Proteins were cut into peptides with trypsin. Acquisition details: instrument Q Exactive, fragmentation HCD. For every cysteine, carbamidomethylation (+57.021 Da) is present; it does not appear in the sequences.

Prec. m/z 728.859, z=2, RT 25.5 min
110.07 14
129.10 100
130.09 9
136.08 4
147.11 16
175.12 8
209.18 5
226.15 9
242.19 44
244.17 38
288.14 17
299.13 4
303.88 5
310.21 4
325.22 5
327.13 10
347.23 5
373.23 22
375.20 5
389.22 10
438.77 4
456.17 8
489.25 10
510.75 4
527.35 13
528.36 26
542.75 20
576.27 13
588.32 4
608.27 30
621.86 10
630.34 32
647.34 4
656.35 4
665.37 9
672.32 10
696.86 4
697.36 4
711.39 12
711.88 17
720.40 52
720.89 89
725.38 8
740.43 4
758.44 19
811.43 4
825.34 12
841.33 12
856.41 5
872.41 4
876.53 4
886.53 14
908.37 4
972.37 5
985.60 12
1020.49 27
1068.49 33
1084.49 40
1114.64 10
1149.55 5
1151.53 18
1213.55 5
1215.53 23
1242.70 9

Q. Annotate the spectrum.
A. 147.11 (y(1)), 244.17 (y(2)), 375.20 (y(3)), 489.25 (y(4)), 588.32 (y(5)), 725.38 (y(6)), 872.41 (y(7)), 1084.49 (y(9)), 542.75 (y(9)^2), 1215.53 (y(10)), 608.27 (y(10)^2), 672.32 (y(11)^2), 242.19 (b(2)), 373.23 (b(3)), 1213.55 (b(10)), 129.10 (y(1)-H2O), 130.09 (y(1)-NH3), 226.15 (y(2)-H2O), 1020.49 (y(9)-CH4SO), 510.75 (y(9)-CH4SO^2), 1151.53 (y(10)-CH4SO), 576.27 (y(10)-CH4SO^2), 1149.55 (b(10)-CH4SO), 696.86 (precursor-CH4SO^2), 110.07 (Imm-H), 697.36 (precursor-CH4SO^2 13C)

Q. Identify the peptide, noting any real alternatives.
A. LKMPDM[+15.9949]HVNMPK - 99%

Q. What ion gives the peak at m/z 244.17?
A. The peak at m/z 244.17 is the ion y(2), which here means the last 2 residues (PK), charge 1+.

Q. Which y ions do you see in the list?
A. y1, y2, y3, y4, y5, y6, y7, y9, y10 and y11.

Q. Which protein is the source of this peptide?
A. Neuroblast differentiation-associated protein AHNAK (AHNAK, Q09666), residues 3281 to 3292.